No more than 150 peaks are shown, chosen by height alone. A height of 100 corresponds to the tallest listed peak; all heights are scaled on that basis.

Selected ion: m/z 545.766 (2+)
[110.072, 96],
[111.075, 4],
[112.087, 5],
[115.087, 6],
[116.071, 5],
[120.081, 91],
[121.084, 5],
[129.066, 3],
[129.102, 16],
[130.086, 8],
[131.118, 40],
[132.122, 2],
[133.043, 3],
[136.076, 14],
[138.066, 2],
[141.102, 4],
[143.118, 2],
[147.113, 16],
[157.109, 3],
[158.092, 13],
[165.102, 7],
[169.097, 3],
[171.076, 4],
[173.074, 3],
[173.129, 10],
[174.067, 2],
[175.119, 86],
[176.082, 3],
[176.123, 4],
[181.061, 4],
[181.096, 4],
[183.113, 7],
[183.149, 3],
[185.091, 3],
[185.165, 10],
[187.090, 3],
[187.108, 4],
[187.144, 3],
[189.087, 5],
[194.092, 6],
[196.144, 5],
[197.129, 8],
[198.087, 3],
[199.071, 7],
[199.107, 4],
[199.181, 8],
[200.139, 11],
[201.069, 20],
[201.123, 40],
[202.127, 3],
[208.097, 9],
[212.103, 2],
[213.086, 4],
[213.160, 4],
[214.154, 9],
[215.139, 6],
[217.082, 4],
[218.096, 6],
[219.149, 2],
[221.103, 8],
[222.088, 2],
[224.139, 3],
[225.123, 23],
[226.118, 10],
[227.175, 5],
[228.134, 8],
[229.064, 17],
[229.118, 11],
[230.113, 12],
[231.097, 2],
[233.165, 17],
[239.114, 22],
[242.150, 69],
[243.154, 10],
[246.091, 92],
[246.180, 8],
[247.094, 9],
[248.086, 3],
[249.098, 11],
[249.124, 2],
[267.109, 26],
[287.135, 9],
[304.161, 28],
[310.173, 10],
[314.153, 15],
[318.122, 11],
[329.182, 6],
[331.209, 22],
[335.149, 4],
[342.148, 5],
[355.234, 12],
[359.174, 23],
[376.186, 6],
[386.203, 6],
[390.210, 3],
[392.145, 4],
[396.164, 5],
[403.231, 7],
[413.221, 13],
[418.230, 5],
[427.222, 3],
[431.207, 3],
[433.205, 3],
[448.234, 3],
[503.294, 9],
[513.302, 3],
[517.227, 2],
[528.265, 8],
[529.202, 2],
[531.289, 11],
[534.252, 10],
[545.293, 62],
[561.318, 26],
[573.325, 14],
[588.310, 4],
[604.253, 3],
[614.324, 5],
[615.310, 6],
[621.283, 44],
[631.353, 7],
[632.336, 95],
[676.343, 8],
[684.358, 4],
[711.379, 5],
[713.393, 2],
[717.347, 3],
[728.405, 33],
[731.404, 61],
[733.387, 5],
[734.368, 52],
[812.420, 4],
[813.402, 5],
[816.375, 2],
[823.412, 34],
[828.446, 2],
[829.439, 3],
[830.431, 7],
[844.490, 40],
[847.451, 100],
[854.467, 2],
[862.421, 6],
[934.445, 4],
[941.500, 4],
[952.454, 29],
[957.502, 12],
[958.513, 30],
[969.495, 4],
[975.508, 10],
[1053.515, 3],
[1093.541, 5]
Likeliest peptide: HEFDLIC(+57.02)R selected as M+1
Confidence: 85%
Could also be: none
Chemical formula: C47H72N14O14S
Calculated monoisotopic mass: 1088.5073 Da
Matched intensity: 25%
Cleavages seen: 7 of 7
Order not shown by the fragments: none
Peak labels: 110.072 -> immonium H, 111.075 -> immonium H iso1, 112.087 -> immonium R-17, 120.081 -> immonium F, 121.084 -> immonium F iso1, 133.043 -> immonium C(cam), 157.109 -> y1-18, 158.092 -> y1-17, 175.119 -> y1, 176.123 -> y1 iso1, 239.114 -> a2, 249.098 -> b2-18, 267.109 -> b2, 318.122 -> y2-17, 335.149 -> y2, 376.186 -> internal-FDL, 392.145 -> internal-EFD, 396.164 -> b3-18, 431.207 -> y3-17, 448.234 -> y3, 529.202 -> b4, 561.318 -> y4, 676.343 -> y5, 823.412 -> y6, 934.445 -> y7-18, 952.454 -> y7

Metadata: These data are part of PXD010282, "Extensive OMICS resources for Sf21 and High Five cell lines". The study covers Spodoptera frugiperda and Trichoplusia ni. Recorded for this sample: strain: Sf21; material: cells; extract: tryptic peptides, high pH reversed-phase prefractionated; method: MaxQuant Andromeda peak list, HCD FTMS. Protease used: trypsin. Where isotope peaks gave a fragment's charge, it was converted to its singly charged m/z.